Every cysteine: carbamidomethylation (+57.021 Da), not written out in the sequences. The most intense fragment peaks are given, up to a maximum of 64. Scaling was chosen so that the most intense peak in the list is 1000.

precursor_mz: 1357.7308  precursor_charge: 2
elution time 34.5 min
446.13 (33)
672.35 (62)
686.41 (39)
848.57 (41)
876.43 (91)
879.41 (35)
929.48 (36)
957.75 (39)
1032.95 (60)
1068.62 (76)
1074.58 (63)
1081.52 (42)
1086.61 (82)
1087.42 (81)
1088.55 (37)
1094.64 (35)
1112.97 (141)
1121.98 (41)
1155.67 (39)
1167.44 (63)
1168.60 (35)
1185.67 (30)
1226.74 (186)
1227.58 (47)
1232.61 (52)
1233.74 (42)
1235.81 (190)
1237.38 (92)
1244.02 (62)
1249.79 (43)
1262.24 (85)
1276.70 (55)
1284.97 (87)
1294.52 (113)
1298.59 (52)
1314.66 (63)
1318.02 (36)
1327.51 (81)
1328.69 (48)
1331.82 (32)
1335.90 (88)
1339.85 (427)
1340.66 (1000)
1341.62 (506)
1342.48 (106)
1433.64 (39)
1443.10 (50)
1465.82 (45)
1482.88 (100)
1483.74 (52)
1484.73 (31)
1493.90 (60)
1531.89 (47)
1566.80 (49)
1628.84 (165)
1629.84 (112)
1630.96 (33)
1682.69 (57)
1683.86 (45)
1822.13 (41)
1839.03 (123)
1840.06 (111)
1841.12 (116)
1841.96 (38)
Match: EIYFHGEPIPVTVTVTNNTEKVVK, 90%
Modifications: none; Formula: C124H196N30O38; Theoretical neutral mass: 2713.4327 Da; Precursor error: +5.3 ppm; Explained intensity: 23%; Bond coverage: 5 of 23; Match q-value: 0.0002
Fragment assignments: 672.35 b5-H2O; 686.41 y6-NH3; 848.57 a7; 876.43 b7; 1068.62 b9-H2O; 1086.61 b9; 1155.67 a10; 1232.61 y11; 1233.74 y11 isotope; 1314.66 y12-NH3; 1331.82 y12; 1482.88 b13; 1483.74 b13 isotope; 1531.89 y14; 1628.84 y15; 1629.84 y15 isotope; 1822.13 y17-NH3; 1839.03 y17; 1840.06 y17 isotope

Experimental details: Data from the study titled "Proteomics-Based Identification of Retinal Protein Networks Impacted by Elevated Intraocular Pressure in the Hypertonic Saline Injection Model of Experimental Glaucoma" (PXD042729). Organism of origin: Rattus norvegicus. Sample details: strain: Brown Norway; material: retina. Protein cleavage by trypsin. Instrument used: LTQ Orbitrap Velos. Expect fragment mass errors of up to 0.5 m/z.